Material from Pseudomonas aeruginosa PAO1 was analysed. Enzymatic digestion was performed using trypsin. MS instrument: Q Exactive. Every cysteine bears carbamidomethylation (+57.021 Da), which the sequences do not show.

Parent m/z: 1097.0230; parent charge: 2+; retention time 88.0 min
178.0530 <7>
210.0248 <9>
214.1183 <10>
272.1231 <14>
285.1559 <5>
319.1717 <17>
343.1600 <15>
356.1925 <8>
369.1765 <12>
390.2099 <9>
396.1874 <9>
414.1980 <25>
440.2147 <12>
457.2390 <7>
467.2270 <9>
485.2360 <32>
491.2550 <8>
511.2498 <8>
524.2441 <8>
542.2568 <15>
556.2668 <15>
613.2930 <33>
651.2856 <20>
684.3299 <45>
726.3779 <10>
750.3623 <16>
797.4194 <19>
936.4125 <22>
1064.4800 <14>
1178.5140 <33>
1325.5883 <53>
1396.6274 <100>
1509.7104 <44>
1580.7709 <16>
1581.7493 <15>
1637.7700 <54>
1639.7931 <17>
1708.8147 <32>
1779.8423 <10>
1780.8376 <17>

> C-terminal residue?
The residue is arginine (R).

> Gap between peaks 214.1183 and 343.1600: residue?
The spacing of 129.0417 matches glutamate (E), whose residue mass is 129.0426.

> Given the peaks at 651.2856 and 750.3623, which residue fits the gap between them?
The peaks are 99.0767 apart, matching valine (V) with residue mass 99.0684.

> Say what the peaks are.
mz,ion
319.1717,y3 +GSR
390.2099,y4 +A
491.2550,y5 +T
651.2856,y6 +C
750.3623,y7 +V
936.4125,y9 +GE
1064.4800,y10 +Q
1178.5140,y11 +N
1325.5883,y12 +F
1396.6274,y13 +A
1509.7104,y14 +I
1637.7700,y16 +GA
1708.8147,y17 +A
1779.8423,y18 +A
214.1183,b3 +AAA
343.1600,b4 +E
414.1980,b5 +A
485.2360,b6 +A
556.2668,b7 +A
613.2930,b8 +G
684.3299,b9 +A
797.4194,b10 +I
396.1874,b5-H2O
467.2270,b6-H2O
457.2390,a6
272.1231,AAE internal
1780.8376,y18 isotope

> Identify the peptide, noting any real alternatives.
AAAEAAAGAIAFNQGEVCTAGSR, probability 99%

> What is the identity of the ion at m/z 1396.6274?
m/z 1396.6274: y13, the last 13 residues (AFNQGEVCTAGSR), charge 1+.

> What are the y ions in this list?
y3, y4, y5, y6, y7, y9, y10, y11, y12, y13, y14, y16, y17 and y18.